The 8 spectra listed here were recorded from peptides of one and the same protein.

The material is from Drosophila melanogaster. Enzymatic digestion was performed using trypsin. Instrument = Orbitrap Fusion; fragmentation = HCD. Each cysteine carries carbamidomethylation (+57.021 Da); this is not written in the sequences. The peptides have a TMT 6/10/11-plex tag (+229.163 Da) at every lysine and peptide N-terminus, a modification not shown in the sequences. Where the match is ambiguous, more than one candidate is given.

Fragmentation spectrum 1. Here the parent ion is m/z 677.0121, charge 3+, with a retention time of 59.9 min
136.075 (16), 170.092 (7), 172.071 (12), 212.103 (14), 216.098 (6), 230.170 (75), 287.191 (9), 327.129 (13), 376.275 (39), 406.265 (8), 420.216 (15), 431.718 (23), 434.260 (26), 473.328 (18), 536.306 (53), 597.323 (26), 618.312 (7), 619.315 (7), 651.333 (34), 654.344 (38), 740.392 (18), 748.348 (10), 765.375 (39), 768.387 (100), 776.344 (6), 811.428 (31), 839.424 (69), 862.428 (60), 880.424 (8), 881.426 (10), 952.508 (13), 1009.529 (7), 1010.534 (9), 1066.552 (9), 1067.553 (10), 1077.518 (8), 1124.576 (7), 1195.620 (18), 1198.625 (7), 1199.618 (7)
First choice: GFYGNALGGTPNDCK 99%
Interpreted peaks: 768.387 (b5) | 230.170 (cleaved tag) | 839.424 (b6) | 862.428 (y5) | 536.306 (y2) | 765.375 (y4) | 376.275 (y1) | 654.344 (b4) | 651.333 (y3) | 811.428 (a6) | 597.323 (b3) | 434.260 (b2) | 431.718 (y5^2) | 740.392 (a5) | 136.075 (Imm-Y) | 212.103 (int. PN) | 952.508 (b7) | 327.129 (int. PND) | 172.071 (int. GN) | 1067.553 (b9 iso1) | 748.348 (y4-17) | 1066.552 (b9) | 287.191 (b1) | 1010.534 (b8 iso1) | 1077.518 (y8) | 406.265 (a2) | 1009.529 (b8) | 216.098 (int. GGT)

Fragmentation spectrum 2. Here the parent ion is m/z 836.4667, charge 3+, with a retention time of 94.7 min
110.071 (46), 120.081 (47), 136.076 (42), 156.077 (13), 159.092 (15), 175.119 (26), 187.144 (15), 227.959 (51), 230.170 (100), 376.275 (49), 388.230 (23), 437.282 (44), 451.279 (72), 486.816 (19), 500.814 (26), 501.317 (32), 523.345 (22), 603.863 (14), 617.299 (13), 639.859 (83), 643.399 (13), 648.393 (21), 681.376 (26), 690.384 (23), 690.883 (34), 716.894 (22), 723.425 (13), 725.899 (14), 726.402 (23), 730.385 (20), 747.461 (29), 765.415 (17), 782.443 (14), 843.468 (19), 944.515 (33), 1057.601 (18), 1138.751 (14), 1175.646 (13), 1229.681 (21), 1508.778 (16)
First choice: KANEVYDTALTLLNDVNR 99%
Interpreted peaks: 230.170 (cleaved tag) | 639.859 (b7^2) | 451.279 (b4^2) | 136.076 (Imm-Y) | 690.883 (b8^2 iso1) | 944.515 (y8) | 501.317 (b5^2 iso1) | 500.814 (b5^2) | 175.119 (y1) | 681.376 (b8-18^2) | 726.402 (b9^2 iso1) | 388.230 (y3) | 690.384 (b8^2) | 716.894 (b9-18^2) | 1229.681 (y11) | 730.385 (y6) | 843.468 (y7) | 1057.601 (y9) | 725.899 (b9^2) | 782.443 (b10^2) | 617.299 (y5)

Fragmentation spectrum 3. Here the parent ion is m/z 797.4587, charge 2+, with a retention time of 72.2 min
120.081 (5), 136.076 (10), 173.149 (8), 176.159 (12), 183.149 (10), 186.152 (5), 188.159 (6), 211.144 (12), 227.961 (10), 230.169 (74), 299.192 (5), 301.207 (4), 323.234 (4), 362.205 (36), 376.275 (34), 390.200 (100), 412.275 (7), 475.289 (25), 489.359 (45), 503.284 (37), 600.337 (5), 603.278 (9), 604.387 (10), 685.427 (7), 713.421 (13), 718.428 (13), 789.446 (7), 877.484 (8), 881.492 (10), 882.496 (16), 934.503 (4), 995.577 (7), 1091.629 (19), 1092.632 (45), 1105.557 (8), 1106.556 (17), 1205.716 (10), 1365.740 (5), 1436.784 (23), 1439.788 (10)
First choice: CLPLYNDLK 99%
Interpreted peaks: 390.200 (b1) | 230.169 (cleaved tag) | 489.359 (y2) | 503.284 (b2) | 362.205 (a1) | 376.275 (y1) | 475.289 (a2) | 1091.629 (y7) | 718.428 (y4) | 713.421 (b4) | 211.144 (int. LP) | 604.387 (y3) | 183.149 (int. LP-28) | 136.076 (Imm-Y) | 881.492 (y5) | 603.278 (int. PLYND) | 1105.557 (b7) | 685.427 (a4) | 600.337 (b3)

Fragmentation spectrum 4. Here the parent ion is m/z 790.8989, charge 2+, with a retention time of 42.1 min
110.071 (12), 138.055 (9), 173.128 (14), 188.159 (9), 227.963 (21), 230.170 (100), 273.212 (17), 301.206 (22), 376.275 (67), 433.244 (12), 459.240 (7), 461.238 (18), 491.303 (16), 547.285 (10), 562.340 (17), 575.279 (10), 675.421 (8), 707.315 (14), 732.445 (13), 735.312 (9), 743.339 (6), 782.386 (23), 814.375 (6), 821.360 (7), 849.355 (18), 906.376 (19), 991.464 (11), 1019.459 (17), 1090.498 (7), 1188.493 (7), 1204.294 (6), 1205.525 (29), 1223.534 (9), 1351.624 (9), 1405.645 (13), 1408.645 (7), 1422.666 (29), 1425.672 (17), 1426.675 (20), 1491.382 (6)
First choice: ACNCNGLADK 99%
Interpreted peaks: 230.170 (cleaved tag) | 376.275 (y1) | 1205.525 (b9) | 782.386 (p-17^2) | 301.206 (b1) | 906.376 (b6) | 849.355 (b5) | 461.238 (b2) | 273.212 (a1) | 562.340 (y3) | 1019.459 (b7) | 491.303 (y2) | 707.315 (a4) | 732.445 (y5) | 433.244 (a2) | 991.464 (a7) | 575.279 (b3) | 547.285 (a3) | 735.312 (b4) | 675.421 (y4) | 1188.493 (b9-17) | 1090.498 (b8) | 821.360 (a5)

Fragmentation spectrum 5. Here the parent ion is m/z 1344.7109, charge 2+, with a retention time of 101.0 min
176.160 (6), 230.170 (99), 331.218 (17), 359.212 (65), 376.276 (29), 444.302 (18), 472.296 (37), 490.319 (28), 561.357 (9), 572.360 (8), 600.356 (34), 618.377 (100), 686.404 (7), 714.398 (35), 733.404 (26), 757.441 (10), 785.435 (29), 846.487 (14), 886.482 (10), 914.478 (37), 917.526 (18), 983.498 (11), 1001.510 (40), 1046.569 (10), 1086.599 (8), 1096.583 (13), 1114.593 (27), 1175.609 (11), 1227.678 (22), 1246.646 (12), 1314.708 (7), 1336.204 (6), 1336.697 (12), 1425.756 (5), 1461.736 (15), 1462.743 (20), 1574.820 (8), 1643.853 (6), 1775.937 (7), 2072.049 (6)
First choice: EIQNAESLISQAEEALDGANK 99%
Interpreted peaks: 618.377 (y4) | 230.170 (cleaved tag) | 359.212 (b1) | 1001.510 (b7) | 914.478 (b6) | 472.296 (b2) | 714.398 (b4) | 600.356 (b3) | 785.435 (b5) | 376.276 (y1) | 490.319 (y2) | 1114.593 (b8) | 733.404 (y5) | 1227.678 (b9) | 1462.743 (y12 iso1) | 444.302 (a2) | 917.526 (y7) | 331.218 (a1) | 1461.736 (y12) | 846.487 (y6) | 1096.583 (b8-18) | 1336.697 (p-17^2 iso1) | 1246.646 (y10) | 1175.609 (y9) | 983.498 (b7-18) | 757.441 (a5) | 1046.569 (y8) | 886.482 (a6) | 561.357 (y3) | 1574.820 (y13) | 1086.599 (a8) | 572.360 (a3) | 1314.708 (b10) | 686.404 (a4) | 2072.049 (y18-17) | 1336.204 (p-17^2)

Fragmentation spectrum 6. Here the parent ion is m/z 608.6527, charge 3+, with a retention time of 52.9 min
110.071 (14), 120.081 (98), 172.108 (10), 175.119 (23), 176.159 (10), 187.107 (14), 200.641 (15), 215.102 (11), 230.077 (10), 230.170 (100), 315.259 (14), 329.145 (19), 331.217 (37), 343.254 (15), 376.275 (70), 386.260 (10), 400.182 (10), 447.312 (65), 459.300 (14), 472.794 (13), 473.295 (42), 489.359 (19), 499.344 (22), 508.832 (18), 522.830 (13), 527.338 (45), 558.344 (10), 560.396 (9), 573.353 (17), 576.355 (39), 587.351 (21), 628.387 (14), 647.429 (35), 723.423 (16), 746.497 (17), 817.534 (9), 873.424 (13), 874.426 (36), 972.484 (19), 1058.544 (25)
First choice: TPVTNDDEFEAK 99%
Interpreted peaks: 230.170 (cleaved tag) | 120.081 (Imm-F) | 376.275 (y1) | 447.312 (y2) | 527.338 (b3) | 576.355 (y3) | 331.217 (b1) | 499.344 (a3) | 972.484 (b7) | 723.423 (y4) | 628.387 (b4) | 230.077 (int. ND) | 558.344 (y3-18)

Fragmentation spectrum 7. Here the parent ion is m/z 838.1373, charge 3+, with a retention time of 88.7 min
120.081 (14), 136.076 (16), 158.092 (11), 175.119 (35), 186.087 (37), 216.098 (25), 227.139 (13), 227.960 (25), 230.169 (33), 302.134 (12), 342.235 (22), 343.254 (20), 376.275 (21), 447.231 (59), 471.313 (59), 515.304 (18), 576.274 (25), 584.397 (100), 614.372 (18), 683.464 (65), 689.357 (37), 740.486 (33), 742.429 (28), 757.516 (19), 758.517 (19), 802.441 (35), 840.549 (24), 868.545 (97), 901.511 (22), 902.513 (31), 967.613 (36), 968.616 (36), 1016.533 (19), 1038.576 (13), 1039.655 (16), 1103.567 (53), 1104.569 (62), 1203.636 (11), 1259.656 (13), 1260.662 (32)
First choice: LQLVGQVANTGVSDVILEGAGSR 99%
Interpreted peaks: 584.397 (b3) | 868.545 (b6) | 683.464 (b4) | 1104.569 (y11 iso1) | 471.313 (b2) | 447.231 (y5) | 1103.567 (y11) | 689.357 (y7) | 186.087 (int. GQ) | 968.616 (b7 iso1) | 967.613 (b7) | 802.441 (y8) | 175.119 (y1) | 230.169 (cleaved tag) | 740.486 (b5) | 576.274 (y6) | 216.098 (int. NT) | 840.549 (a6) | 901.511 (y9) | 343.254 (b1) | 1016.533 (y10) | 1259.656 (y13) | 302.134 (int. VSD) | 158.092 (y1-17)

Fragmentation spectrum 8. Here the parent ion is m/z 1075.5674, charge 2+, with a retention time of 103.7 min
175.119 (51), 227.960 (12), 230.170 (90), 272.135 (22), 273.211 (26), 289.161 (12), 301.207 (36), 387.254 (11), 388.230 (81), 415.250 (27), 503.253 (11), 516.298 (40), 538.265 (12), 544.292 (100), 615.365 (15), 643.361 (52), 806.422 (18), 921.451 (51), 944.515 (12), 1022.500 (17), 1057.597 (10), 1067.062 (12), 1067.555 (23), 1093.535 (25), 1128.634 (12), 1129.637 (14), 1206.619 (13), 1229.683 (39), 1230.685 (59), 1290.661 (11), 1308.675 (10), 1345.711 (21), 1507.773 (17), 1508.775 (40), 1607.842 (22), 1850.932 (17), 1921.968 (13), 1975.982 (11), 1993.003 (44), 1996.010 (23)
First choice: ANEVYDTALTLLNDVNR 99%
Interpreted peaks: 544.292 (b3) | 230.170 (cleaved tag) | 388.230 (y3) | 1230.685 (y11 iso1) | 643.361 (b4) | 175.119 (y1) | 921.451 (b6) | 516.298 (a3) | 1229.683 (y11) | 301.207 (b1) | 415.250 (b2) | 273.211 (a1) | 1093.535 (b8) | 1067.555 (p-17^2 iso1) | 272.135 (y2-17) | 806.422 (b5) | 1022.500 (b7) | 1507.773 (y13) | 615.365 (a4) | 1129.637 (y10 iso1) | 1206.619 (b9) | 1067.062 (p-17^2) | 289.161 (y2) | 1128.634 (y10) | 944.515 (y8) | 503.253 (y4) | 387.254 (a2) | 1057.597 (y9)

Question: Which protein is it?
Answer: Laminin subunit gamma-1 (LanB2, P15215).